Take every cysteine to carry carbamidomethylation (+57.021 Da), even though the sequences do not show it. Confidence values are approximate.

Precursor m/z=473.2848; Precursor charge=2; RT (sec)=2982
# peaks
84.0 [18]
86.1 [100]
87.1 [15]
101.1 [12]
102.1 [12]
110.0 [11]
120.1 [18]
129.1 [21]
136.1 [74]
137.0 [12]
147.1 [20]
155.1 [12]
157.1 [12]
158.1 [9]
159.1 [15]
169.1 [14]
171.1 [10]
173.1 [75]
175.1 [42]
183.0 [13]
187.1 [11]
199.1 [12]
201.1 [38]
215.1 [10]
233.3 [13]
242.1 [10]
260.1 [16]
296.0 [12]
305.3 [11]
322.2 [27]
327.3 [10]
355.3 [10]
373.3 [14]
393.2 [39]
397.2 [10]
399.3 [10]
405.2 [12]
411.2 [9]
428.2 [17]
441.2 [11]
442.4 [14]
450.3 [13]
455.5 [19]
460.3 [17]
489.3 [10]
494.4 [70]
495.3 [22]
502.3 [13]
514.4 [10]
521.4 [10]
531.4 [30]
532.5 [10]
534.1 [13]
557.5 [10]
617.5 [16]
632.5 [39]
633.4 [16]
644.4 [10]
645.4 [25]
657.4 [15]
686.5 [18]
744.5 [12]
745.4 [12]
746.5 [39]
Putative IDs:
#1 EALTASLLK (very strong)
Mods: none
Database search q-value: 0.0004
Source protein: Transmembrane protein (TGME49_289150, S8EZW6)
Measured neutral mass: 944.555 Da
Fragment assignments: imm(L/I) 86.1, a2 173.1, y6 632.5, b2 201.1, y5 531.4, y1-H2O 129.1, y1 147.1, b7 686.5, y4 460.3, y6 M+1 633.4, y2 260.1, y3 373.3, a1 102.1, b4-H2O 397.2, y5 M+1 532.5, y5-NH3 514.4

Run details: The sample material stems from Toxoplasma gondii. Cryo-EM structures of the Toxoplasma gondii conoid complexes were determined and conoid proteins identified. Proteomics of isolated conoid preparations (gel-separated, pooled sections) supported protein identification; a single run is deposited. The protease used was trypsin. The instrument in this experiment was Orbitrap Eclipse. Fragment m/z values are accurate only to about 0.5.